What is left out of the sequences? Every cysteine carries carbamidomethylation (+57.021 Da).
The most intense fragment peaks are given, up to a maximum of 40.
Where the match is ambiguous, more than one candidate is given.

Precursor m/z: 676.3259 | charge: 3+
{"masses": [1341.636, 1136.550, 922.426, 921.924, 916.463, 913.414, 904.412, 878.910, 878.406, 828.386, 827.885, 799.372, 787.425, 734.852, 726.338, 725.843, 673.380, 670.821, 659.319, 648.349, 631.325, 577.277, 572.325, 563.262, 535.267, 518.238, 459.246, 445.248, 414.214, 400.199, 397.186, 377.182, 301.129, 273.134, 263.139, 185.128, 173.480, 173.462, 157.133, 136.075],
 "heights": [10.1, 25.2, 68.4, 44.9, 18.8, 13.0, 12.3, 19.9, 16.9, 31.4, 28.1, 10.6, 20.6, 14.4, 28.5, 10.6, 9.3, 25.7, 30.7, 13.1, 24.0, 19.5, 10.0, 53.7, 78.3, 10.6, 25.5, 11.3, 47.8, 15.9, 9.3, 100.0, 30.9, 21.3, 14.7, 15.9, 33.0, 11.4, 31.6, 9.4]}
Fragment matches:
459.246  y3 +FHR
572.325  y4 +I
673.380  y5 +T
787.425  y6 +N
916.463  y7 +E
1136.550  y9 +GY
670.821  y11^2+ +GF
734.852  y12^2+ +Q
799.372  y13^2+ +E
827.885  y14^2+ +G
878.406  y15^2+ +T
921.924  y16^2+ +S
185.128  b2 +AL
725.843  y12-H2O^2+
913.414  y16-NH3^2+
726.338  b8-H2O
157.133  a2
136.075  immonium Y
828.386  y14^2+ M+1
878.910  y15^2+ M+1
922.426  y16^2+ M+1
Rank 1: ALSTGEQGFGYENTIFHR
Reliability: 0.99
Other contenders: none in contention
Modifications: none | Molecular formula: C90H131N25O29 | Calculated mass: 2025.9545 Da | Precursor error: +0.7 ppm | Explained intensity: 47% | Cleavages seen: 12 of 17 | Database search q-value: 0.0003

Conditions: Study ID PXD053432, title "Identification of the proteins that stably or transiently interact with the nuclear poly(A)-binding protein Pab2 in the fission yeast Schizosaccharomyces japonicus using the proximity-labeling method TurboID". Organism(s): Schizosaccharomyces japonicus. The sample: material: vegetative cells; genotype: Pab2-TurboID fusion; treatment: bait: Pab2-TurboID proximity labeling; extract: streptavidin enrichment of biotinylated proteins. Proteins were cut into peptides with trypsin. Instrument used: Orbitrap Fusion. Fragmentation used: HCD.